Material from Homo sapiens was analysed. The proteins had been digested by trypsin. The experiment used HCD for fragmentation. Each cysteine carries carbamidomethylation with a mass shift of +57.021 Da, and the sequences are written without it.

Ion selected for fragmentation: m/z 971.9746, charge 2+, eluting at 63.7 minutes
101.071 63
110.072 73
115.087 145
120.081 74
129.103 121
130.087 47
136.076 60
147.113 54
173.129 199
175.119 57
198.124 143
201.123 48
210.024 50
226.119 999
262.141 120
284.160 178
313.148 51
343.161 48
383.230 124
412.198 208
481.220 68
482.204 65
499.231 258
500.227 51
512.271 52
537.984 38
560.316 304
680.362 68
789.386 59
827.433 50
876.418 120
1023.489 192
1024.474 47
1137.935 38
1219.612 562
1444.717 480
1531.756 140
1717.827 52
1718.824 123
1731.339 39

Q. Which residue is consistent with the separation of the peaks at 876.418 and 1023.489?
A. With a residue mass of 147.068, phenylalanine (F) matches the gap of 147.071.

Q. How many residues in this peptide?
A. Residue count: 19.

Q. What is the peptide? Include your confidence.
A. PQWSPQPVFSGGDASGLGR
Assignment confidence: near certain

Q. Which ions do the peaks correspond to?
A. 101.071 imm Q | 120.081 imm F | 175.119 y1+ | 198.124 a2+ | 226.119 b2+ | 313.148 SPQ internal | 412.198 b3+ | 481.220 b4-H2O+ | 482.204 b4-NH3+ | 499.231 b4+ | 560.316 y6+ | 789.386 y9+ | 876.418 y10+ | 1023.489 y11+ | 1219.612 y13+ | 1444.717 y15+ | 1531.756 y16+ | 1717.827 y17+

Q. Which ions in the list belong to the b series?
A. b2, b3 and b4.